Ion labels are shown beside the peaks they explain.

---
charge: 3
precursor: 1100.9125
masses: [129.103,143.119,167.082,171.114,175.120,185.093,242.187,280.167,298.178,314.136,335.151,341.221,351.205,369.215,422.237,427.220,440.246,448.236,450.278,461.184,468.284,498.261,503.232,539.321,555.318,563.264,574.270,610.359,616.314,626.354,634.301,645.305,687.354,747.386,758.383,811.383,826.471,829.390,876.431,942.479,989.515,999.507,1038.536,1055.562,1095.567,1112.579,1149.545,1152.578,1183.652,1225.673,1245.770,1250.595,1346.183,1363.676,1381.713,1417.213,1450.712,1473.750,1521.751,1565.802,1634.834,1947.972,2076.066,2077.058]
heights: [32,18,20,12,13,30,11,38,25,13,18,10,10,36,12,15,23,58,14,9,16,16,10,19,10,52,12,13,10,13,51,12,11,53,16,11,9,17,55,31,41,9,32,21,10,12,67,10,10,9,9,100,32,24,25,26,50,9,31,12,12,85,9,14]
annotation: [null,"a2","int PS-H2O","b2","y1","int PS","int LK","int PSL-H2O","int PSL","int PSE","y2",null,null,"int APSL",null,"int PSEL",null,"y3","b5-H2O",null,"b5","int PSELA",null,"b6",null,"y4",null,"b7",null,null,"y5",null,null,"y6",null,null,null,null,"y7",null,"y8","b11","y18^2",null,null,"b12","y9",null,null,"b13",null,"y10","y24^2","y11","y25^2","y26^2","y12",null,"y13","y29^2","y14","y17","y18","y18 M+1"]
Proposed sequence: VAPSLAAGC(cam)TAILKPSELASLTC(cam)LELADIC(cam)R
ID confidence: very high
PTMs: carbamidomethylation on C9, carbamidomethylation on C23 and carbamidomethylation on C30
Calculated monoisotopic mass: 3299.6928 Da
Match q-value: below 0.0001
Protein match: Aminoaldehyde dehydrogenase ALDH10A9, peroxisomal (ALDH10A9, Q9STS1)
Position in protein: 172-202

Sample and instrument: The sample was taken from Arabidopsis thaliana. Conditions of this sample: strain: Col-0; genotype: wild type; material: seedlings (cotyledons); treatment: lincomycin; time: 6 days after sowing; extract: soluble protein fraction. Protease for the digest: trypsin. The data come from Q Exactive.